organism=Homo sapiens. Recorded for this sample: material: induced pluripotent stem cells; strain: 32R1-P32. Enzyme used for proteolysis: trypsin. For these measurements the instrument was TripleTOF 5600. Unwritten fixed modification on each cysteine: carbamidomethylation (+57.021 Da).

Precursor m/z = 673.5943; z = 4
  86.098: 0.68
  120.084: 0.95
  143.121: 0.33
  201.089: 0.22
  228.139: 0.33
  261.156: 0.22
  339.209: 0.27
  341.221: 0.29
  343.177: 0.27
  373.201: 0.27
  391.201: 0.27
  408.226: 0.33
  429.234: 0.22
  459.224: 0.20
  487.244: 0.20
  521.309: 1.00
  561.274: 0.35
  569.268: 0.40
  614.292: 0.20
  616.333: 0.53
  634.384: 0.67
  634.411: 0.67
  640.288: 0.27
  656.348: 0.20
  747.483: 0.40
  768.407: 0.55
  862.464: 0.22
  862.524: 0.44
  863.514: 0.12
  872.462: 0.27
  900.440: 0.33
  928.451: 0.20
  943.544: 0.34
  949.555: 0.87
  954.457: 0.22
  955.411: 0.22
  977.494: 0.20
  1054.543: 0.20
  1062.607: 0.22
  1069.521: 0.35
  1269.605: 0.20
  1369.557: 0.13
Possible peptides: {"FLNGEDWKPGALDDALSDILINFK": 0.90}
Theoretical neutral mass: 2690.3592 Da
Precursor error: -4.1 ppm
Explained intensity: 37%
Bonds covered: 7 of 23
Protein's organism: Homo sapiens
Order not fixed by the main ion series: F1-L2, N3-E5, D6-A15, L16-D18, N22-K24
Peaks accounted for:
| m/z | ion |
|---|---|
| 408.226 | y3 |
| 521.309 | y4 |
| 634.384 | y5 |
| 747.483 | y6 |
| 1062.607 | y9 |
| 261.156 | b2 |
| 561.274 | b5 |
| 391.201 | y3-NH3 |
| 616.333 | y11-NH3²⁺ |
| 1069.521 | b9-H2O |
| 341.221 | internal-LIN |
| 429.234 | internal-LSDI |
| 86.098 | L/I immonium |